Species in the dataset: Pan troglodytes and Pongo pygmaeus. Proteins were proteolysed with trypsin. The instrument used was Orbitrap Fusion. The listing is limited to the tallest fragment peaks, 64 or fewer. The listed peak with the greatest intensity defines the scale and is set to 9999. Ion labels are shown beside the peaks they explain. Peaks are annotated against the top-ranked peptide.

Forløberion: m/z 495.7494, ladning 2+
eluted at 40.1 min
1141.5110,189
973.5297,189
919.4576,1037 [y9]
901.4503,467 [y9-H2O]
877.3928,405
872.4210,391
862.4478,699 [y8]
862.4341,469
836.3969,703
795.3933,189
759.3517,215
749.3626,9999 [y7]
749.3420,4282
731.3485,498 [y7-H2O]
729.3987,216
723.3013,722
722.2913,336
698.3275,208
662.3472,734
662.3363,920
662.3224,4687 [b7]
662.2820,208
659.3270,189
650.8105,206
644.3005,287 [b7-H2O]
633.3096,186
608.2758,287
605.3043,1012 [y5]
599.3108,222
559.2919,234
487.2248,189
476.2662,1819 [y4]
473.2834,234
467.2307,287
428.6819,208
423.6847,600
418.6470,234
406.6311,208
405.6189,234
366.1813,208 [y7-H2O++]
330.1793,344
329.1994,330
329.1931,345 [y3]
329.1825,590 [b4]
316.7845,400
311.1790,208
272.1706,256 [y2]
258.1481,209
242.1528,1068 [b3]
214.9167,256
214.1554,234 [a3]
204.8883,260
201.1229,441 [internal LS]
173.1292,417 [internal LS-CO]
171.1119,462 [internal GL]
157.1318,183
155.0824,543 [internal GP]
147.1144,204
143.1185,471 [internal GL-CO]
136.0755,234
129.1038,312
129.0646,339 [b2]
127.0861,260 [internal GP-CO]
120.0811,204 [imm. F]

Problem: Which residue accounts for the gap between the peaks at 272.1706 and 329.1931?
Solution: That is a gap of 57.0225, so it matches glycine (G) (residue mass 57.0215).

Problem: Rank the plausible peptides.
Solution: AGLSGEFGPR
Conf.: 0.99
Close rivals: none